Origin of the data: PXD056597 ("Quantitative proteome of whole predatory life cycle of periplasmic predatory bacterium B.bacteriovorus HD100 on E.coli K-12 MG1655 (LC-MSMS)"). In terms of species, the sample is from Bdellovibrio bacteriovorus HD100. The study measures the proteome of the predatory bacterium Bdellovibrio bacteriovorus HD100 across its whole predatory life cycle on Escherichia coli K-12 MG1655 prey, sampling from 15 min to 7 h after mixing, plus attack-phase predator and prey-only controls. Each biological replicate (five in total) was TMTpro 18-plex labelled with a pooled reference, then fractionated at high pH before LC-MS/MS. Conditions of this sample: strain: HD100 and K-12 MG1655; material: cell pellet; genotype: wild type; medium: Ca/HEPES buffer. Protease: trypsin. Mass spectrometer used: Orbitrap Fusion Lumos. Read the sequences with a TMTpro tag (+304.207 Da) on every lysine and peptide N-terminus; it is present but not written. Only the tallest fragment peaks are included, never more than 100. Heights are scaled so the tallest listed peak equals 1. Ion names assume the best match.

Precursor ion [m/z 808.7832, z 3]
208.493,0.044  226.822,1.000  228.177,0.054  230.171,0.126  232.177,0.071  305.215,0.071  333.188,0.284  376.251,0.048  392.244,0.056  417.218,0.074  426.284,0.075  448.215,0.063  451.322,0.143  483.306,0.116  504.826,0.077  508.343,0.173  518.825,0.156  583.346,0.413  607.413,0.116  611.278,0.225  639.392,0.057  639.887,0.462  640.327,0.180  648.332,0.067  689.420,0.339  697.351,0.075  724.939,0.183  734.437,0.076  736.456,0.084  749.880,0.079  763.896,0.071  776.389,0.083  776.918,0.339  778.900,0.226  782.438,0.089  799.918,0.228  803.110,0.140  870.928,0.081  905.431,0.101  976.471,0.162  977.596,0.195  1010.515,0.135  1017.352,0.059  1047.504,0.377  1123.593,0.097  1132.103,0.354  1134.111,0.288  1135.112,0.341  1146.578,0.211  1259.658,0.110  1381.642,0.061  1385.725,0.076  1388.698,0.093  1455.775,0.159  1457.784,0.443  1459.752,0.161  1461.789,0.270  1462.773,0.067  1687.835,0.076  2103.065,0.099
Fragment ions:
- 639.89: b6++
- 583.35: b5++
- 1047.50: y10
- 689.42: b7++
- 333.19: y3
- 1146.58: y11
- 724.94: b8++
- 976.47: y9
- 1459.75: y14
- 518.83: b4++
- 803.11: prec-NH3+++
- 483.31: b3++
- 1259.66: y12
- 905.43: y8
- 1388.70: y13
- 776.39: y7
- 1687.84: y16
- 426.28: b2++
- 305.22: whole tag
- 648.33: y6
- 448.22: y4
Match: KNNAELVAAEQSLDSAR - high
PTMs: only the fixed ones; Formula: C90[13C]14H176N26[15N]4O35; Theoretical neutral mass: 2423.3265 Da; Mass error: +0.5 ppm; Explained intensity: 37%; Cleavages seen: 13 of 16; Taxon: Bdellovibrio bacteriovorus; Precursor neutral mass: 2423.328 Da; Order not shown by the fragments: S12-L13, S15-R17